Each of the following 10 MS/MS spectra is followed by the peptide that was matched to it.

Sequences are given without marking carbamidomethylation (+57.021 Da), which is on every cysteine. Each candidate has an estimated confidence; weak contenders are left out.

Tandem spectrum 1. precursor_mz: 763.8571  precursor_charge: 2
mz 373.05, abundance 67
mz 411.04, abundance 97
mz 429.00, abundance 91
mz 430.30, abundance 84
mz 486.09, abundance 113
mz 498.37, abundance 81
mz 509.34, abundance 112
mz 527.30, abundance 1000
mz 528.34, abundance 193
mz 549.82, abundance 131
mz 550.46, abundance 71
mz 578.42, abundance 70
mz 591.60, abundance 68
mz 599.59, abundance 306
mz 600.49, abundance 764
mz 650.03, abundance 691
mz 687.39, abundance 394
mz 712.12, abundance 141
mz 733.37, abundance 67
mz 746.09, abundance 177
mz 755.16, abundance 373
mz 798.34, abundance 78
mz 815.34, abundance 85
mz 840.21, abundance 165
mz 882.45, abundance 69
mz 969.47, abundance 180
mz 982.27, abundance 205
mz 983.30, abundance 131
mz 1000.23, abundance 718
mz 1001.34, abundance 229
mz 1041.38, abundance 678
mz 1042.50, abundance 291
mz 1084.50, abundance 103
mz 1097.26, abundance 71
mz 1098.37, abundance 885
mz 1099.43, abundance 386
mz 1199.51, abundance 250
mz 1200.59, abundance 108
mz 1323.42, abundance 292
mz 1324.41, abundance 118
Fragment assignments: 430.30 -> y4 | 527.30 -> y5 | 687.39 -> y6 | 815.34 -> y7 | 1041.38 -> y9 | 1098.37 -> y10 | 549.82 -> y10 2+ | 1199.51 -> y11 | 600.49 -> y11 2+ | 650.03 -> y12 2+ | 429.00 -> b4 | 486.09 -> b5 | 712.12 -> b7 | 840.21 -> b8 | 1000.23 -> b9 | 1097.26 -> b10 | 1323.42 -> b12 | 798.34 -> y7-NH3 | 411.04 -> b4-H2O | 982.27 -> b9-H2O | 755.16 -> precursor-H2O 2+ | 528.34 -> y5 isotope | 1001.34 -> b9 isotope | 1042.50 -> y9 isotope | 1099.43 -> y10 isotope | 1200.59 -> y11 isotope | 1324.41 -> b12 isotope
Peptide matches:
1. IDVTGPEQCPPEGK, probability 99%
Modified residues: only the fixed ones
Theoretical neutral mass: 1525.7083 Da
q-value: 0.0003
Organism: Oryza sativa
Order not fixed by the main ion series: I1-D2, P6-E7, P11-E12, G13-K14

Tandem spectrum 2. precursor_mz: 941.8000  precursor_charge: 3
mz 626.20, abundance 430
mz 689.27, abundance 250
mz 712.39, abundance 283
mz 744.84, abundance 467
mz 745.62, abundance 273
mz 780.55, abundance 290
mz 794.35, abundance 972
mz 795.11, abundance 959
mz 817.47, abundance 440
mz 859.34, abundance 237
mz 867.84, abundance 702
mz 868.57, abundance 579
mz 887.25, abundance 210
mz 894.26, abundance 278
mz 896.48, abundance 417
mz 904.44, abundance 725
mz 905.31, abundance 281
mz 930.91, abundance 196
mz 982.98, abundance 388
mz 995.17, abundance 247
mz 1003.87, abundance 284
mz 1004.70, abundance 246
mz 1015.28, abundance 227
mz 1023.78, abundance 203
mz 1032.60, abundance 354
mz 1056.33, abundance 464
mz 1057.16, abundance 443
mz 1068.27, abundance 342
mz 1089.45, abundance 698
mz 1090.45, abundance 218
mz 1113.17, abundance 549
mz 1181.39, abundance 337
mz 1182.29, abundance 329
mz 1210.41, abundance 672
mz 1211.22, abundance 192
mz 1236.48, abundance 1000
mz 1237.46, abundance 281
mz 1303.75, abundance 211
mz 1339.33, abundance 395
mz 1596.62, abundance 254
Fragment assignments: 689.27 -> y6 | 817.47 -> y8 | 904.44 -> y9 | 1089.45 -> y11 | 1236.48 -> y12 | 1596.62 -> y15 | 982.98 -> y18 2+ | 1056.33 -> y19 2+ | 1113.17 -> y20 2+ | 1181.39 -> y21 2+ | 712.39 -> b7 | 744.84 -> b13 2+ | 794.35 -> b14 2+ | 867.84 -> b15 2+ | 896.48 -> b16 2+ | 1003.87 -> b18 2+ | 1068.27 -> b20 2+ | 1303.75 -> b24 2+ | 1339.33 -> b25 2+ | 995.17 -> b18-H2O 2+ | 1023.78 -> b19-H2O 2+ | 1032.60 -> y10 or b19 2+ | 1210.41 -> y22 2+ or b23 2+ | 905.31 -> y9 isotope | 1090.45 -> y11 isotope | 1237.46 -> y12 isotope
Peptide matches:
1. SGPYGHIFRPDNFVFGQSGAGNNWAK, probability 99%
Modified residues: none
Theoretical neutral mass: 2822.3313 Da
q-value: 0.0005
Order not fixed by the main ion series: S1-G5, R9-D11, N12-F13, G19-A20, G21-W24

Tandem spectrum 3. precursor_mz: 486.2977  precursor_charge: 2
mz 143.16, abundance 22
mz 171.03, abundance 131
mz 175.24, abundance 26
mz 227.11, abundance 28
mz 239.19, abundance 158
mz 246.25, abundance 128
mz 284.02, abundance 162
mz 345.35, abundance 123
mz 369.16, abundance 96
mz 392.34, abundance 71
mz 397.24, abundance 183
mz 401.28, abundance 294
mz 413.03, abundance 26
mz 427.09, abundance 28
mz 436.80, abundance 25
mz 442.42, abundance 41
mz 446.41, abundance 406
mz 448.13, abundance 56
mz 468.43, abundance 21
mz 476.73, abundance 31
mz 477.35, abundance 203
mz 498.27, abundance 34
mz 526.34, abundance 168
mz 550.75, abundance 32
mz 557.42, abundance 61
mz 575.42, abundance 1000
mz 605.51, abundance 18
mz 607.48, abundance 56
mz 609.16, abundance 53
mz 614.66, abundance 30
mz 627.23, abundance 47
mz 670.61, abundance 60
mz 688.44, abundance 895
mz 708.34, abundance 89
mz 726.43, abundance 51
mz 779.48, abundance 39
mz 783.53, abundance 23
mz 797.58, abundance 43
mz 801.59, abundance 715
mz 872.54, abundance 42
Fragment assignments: 175.24 -> y1 | 246.25 -> y2 | 345.35 -> y3 | 446.41 -> y4 | 575.42 -> y5 | 688.44 -> y6 | 801.59 -> y7 | 401.28 -> y7 2+ | 872.54 -> y8 | 436.80 -> y8 2+ | 171.03 -> b2 | 284.02 -> b3 | 397.24 -> b4 | 526.34 -> b5 | 627.23 -> b6 | 726.43 -> b7 | 797.58 -> b8 | 557.42 -> y5-H2O | 783.53 -> y7-H2O | 708.34 -> b7-H2O | 779.48 -> b8-H2O | 143.16 -> a2 | 498.27 -> a5 | 477.35 -> precursor-H2O 2+
Peptide matches:
1. VAILETVAR, probability 99%
Modified residues: none
Theoretical neutral mass: 970.5811 Da
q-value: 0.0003
Order not fixed by the main ion series: none

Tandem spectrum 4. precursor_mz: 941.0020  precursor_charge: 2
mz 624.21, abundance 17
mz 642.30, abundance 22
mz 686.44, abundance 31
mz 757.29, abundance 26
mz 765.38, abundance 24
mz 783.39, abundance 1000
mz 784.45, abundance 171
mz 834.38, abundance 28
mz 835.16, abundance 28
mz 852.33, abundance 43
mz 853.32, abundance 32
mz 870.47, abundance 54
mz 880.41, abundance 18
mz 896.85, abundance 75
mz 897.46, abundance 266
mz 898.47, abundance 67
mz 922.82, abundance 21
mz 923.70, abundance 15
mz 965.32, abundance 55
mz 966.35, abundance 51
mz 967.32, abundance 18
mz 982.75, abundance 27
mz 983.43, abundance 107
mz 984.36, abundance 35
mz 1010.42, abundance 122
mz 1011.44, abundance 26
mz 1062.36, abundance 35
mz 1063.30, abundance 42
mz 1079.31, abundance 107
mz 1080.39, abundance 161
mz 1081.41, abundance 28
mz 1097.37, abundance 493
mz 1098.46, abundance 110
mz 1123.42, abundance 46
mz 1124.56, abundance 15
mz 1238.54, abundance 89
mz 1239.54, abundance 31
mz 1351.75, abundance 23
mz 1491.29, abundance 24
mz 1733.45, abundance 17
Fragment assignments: 686.44 -> y6 | 783.39 -> y7 | 897.46 -> y8 | 1010.42 -> y9 | 1123.42 -> y10 | 1238.54 -> y11 | 1351.75 -> y12 | 834.38 -> y15 2+ | 642.30 -> b6 | 757.29 -> b7 | 870.47 -> b8 | 983.43 -> b9 | 1097.37 -> b10 | 765.38 -> y7-H2O | 880.41 -> y8-NH3 | 624.21 -> b6-H2O | 852.33 -> b8-H2O | 965.32 -> b9-H2O | 1079.31 -> b10-H2O | 1080.39 -> b10-NH3 | 784.45 -> y7 isotope | 898.47 -> y8 isotope | 984.36 -> b9 isotope | 1011.44 -> y9 isotope | 1081.41 -> b10-NH3 isotope | 1098.46 -> b10 isotope | 1124.56 -> y10 isotope | 1239.54 -> y11 isotope
Peptide matches:
1. VLSNDIDLLNPPAELEK isolated at M+1, probability 90%
Modified residues: none
Theoretical neutral mass: 1878.9939 Da
Order not fixed by the main ion series: V1-L2, S3-D5, P12-K17

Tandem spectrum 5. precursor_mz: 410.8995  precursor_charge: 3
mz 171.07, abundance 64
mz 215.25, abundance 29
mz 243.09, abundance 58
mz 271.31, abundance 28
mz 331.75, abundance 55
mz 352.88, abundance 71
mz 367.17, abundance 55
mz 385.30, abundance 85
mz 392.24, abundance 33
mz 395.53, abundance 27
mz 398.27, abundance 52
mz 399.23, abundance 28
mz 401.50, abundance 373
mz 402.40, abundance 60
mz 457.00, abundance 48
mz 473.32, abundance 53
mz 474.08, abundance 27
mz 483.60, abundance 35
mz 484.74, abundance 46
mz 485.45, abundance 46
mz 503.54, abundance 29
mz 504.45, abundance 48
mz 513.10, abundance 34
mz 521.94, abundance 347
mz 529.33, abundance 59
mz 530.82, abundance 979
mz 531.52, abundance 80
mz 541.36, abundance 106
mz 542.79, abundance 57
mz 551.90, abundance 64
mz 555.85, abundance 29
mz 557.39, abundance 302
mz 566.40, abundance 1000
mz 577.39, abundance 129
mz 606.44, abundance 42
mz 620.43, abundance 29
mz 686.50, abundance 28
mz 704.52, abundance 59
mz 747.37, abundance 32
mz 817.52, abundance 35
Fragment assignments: 385.30 -> y3 | 541.36 -> y5 | 271.31 -> y5 2+ | 704.52 -> y6 | 352.88 -> y6 2+ | 817.52 -> y7 | 473.32 -> y8 2+ | 530.82 -> y9 2+ | 566.40 -> y10 2+ | 171.07 -> b2 | 747.37 -> b7 | 521.94 -> y9-H2O 2+ | 557.39 -> y10-H2O 2+
Peptide matches:
1. VADKIYGVTHK, probability 99%
Modified residues: none
Theoretical neutral mass: 1229.6768 Da
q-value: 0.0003
Order not fixed by the main ion series: T9-K11

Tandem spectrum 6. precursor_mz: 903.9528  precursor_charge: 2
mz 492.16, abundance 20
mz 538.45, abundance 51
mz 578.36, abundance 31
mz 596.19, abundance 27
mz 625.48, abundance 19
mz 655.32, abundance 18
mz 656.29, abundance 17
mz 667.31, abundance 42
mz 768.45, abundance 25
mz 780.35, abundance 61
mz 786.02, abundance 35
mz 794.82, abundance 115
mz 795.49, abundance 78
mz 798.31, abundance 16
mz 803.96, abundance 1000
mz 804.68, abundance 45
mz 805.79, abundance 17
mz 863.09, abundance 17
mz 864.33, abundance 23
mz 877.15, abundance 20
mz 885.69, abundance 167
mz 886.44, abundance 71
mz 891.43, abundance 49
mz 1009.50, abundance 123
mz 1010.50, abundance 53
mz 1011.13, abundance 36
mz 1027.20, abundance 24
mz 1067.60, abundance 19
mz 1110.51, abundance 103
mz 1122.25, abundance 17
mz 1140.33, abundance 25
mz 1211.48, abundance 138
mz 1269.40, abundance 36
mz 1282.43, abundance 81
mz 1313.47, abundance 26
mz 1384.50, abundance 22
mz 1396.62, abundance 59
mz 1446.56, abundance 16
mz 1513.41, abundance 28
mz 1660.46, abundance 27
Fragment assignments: 667.31 -> y5 | 1110.51 -> y9 | 1211.48 -> y10 | 1282.43 -> y11 | 1396.62 -> y12 | 803.96 -> y14 2+ | 596.19 -> b6 | 798.31 -> b8 | 1140.33 -> b11 | 1269.40 -> b12 | 1384.50 -> b13 | 891.43 -> y7-NH3 | 794.82 -> y14-H2O 2+ | 578.36 -> b6-H2O | 1009.50 -> y8 or b10-H2O
Peptide matches:
1. SLPLNATTTQLEDEFK, probability 99%
Modified residues: none
Theoretical neutral mass: 1805.9047 Da
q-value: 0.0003
Order not fixed by the main ion series: S1-L2, P3-L4, T9-L11, E14-K16

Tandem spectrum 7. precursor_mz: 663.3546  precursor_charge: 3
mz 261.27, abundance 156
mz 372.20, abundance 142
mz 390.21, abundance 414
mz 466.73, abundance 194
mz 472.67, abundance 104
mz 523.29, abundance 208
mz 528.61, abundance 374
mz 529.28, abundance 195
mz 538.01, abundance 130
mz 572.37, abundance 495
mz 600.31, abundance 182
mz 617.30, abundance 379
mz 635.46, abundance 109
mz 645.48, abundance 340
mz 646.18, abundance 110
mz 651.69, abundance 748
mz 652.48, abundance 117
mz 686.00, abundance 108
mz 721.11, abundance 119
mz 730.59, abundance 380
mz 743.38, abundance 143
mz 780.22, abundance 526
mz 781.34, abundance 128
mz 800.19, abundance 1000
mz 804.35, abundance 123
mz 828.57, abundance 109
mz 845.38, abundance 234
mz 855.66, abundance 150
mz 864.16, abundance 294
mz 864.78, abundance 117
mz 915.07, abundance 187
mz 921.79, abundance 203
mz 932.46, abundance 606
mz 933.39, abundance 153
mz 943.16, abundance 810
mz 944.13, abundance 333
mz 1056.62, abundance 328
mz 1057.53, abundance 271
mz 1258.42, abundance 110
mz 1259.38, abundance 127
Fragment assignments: 261.27 -> y2 | 390.21 -> y3 | 617.30 -> y5 | 730.59 -> y6 | 845.38 -> y7 | 932.46 -> y8 | 466.73 -> y8 2+ | 523.29 -> y9 2+ | 780.22 -> b7 | 472.67 -> b8 2+ | 1056.62 -> b9 | 528.61 -> b9 2+ | 572.37 -> b10 2+ | 1258.42 -> b11 | 743.38 -> b13 2+ | 800.19 -> b14 2+ | 864.78 -> b15 2+ | 921.79 -> b16 2+ | 372.20 -> y3-H2O | 600.31 -> y5-NH3 | 855.66 -> b15-H2O 2+ | 781.34 -> b7 isotope | 933.39 -> y8 isotope | 1057.53 -> b9 isotope
Peptide matches:
1. LPDLVELYLSDLNLENK, probability 99%
Modified residues: none
Theoretical neutral mass: 1987.0514 Da
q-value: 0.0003
Organism: Oryza sativa
Order not fixed by the main ion series: L1-L7

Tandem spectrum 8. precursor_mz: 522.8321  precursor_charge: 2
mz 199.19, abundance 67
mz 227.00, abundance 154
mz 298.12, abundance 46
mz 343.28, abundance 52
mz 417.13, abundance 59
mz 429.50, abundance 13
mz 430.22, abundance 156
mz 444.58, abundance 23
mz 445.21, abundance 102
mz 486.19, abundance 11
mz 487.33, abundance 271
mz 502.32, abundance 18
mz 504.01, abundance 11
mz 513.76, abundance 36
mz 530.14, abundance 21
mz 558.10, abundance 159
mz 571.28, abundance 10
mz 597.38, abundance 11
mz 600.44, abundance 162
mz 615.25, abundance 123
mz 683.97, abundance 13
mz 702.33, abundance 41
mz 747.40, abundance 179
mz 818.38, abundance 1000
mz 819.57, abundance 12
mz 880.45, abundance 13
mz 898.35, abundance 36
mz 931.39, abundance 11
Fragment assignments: 343.28 -> y3 | 430.22 -> y4 | 487.33 -> y5 | 600.44 -> y6 | 747.40 -> y7 | 818.38 -> y8 | 227.00 -> b2 | 298.12 -> b3 | 445.21 -> b4 | 558.10 -> b5 | 615.25 -> b6 | 702.33 -> b7 | 898.35 -> b9 | 880.45 -> b9-H2O | 199.19 -> a2 | 417.13 -> a4 | 530.14 -> a5 | 513.76 -> precursor-H2O 2+ | 819.57 -> y8 isotope
Peptide matches:
1. IIAFIGSPVK, probability 99%
Modified residues: none
Theoretical neutral mass: 1043.6379 Da
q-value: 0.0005
Organism: Oryza sativa
Order not fixed by the main ion series: P8-V9

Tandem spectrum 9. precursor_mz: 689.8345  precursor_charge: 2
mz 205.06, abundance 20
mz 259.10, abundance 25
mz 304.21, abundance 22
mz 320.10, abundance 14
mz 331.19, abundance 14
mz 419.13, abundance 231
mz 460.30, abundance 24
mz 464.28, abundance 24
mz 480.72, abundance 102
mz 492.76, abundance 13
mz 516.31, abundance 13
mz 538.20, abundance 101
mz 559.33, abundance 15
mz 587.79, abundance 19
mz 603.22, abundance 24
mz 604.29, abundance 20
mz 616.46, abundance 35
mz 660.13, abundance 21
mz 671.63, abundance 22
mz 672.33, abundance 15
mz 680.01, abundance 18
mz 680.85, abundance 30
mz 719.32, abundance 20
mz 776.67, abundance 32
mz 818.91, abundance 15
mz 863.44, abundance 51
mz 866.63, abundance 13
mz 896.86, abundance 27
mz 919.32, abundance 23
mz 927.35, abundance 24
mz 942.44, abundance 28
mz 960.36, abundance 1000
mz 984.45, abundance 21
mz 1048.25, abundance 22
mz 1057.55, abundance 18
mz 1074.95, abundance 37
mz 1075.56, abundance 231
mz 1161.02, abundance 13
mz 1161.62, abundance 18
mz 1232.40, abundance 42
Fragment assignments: 331.19 -> y3 | 460.30 -> y4 | 559.33 -> y5 | 719.32 -> y6 | 863.44 -> y8 | 960.36 -> y9 | 480.72 -> y9 2+ | 1075.56 -> y10 | 538.20 -> y10 2+ | 616.46 -> y12 2+ | 205.06 -> b2 | 304.21 -> b3 | 419.13 -> b4 | 603.22 -> b6 | 660.13 -> b7 | 919.32 -> b9 | 1048.25 -> b10 | 1232.40 -> b12 | 942.44 -> y9-H2O | 680.85 -> precursor-H2O 2+
Peptide matches:
1. FGVDPSGCVELAK, probability 99%
Modified residues: only the fixed ones
Theoretical neutral mass: 1377.6599 Da
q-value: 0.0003
Organism: Oryza sativa
Order not fixed by the main ion series: L11-A12

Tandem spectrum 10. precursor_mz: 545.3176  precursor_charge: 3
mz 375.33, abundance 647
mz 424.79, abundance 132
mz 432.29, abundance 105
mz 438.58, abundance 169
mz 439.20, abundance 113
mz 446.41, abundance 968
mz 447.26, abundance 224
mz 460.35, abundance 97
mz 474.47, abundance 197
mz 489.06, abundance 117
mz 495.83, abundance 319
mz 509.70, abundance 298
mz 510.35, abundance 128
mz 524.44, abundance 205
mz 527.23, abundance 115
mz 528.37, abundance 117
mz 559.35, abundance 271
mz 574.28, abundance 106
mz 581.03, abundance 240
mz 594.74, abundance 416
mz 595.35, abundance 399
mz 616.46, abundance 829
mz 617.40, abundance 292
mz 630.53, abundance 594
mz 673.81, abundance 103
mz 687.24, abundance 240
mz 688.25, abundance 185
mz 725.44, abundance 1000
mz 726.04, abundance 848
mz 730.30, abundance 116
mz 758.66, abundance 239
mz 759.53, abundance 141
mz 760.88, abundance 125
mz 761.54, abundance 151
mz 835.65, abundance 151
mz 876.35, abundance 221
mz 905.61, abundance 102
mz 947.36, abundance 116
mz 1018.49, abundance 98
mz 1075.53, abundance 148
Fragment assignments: 375.33 -> y3 | 446.41 -> y4 | 559.35 -> y5 | 616.46 -> y6 | 758.66 -> y8 | 725.44 -> y15 2+ | 760.88 -> y16 2+ | 527.23 -> b6 | 876.35 -> b9 | 439.20 -> b9 2+ | 474.47 -> b10 2+ | 1018.49 -> b11 | 509.70 -> b11 2+ | 1075.53 -> b12 | 594.74 -> b13 2+ | 630.53 -> b14 2+ | 673.81 -> b15 2+ | 447.26 -> y4 isotope | 617.40 -> y6 isotope | 759.53 -> y8 isotope
Peptide matches:
1. IAGGLDHLVAAGLASLR, probability 99%
Modified residues: none
Theoretical neutral mass: 1632.9311 Da
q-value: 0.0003
Organism: Oryza sativa
Order not fixed by the main ion series: G3-D6, H7-V9, L16-R17

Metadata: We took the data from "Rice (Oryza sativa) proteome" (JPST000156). The biological material was derived from Oryza sativa. Protease: trypsin. Instrument | LTQ Orbitrap. MS2 resolution: low (0.5 m/z tolerance).